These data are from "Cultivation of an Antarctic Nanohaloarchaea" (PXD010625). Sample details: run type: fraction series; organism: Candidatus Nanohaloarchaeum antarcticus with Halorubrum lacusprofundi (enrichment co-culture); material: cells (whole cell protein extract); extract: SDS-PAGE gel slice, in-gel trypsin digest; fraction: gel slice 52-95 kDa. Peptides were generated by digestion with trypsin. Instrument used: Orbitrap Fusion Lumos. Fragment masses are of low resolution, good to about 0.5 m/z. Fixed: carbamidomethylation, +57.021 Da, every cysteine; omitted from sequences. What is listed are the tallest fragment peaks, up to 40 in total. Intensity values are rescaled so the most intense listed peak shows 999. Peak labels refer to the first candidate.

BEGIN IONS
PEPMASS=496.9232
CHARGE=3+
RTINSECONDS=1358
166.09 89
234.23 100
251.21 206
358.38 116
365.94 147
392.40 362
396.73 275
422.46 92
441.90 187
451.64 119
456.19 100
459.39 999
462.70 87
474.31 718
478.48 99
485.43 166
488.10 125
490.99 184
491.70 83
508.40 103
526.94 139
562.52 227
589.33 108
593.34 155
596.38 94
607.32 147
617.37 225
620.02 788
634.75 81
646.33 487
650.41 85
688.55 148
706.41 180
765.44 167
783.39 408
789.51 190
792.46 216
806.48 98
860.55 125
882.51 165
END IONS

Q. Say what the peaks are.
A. 251.21: b2+, 392.40: y7++, 422.46: b8++, 441.90: y8++ or b9-H2O++, 459.39: y13+++, 474.31: y4+, 490.99: prec-H2O+++, 508.40: b10++, 526.94: y10++, 562.52: y11++, 589.33: y5+, 607.32: b6+ or b12++, 620.02: y12++, 646.33: y6+, 688.55: y13++, 706.41: b7+, 783.39: y7+, 882.51: y8+

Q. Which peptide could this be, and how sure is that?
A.
1. LHDAGIVHGDPTTR | 0.99

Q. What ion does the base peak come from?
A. The ion y13+++ gives the peak at m/z 459.39; it corresponds to the last 13 residues (HDAGIVHGDPTTR), charge 3+.

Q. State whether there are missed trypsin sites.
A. No missed sites.

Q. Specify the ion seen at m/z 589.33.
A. m/z 589.33 corresponds to y5+, i.e. the last 5 residues (DPTTR), charge 1+.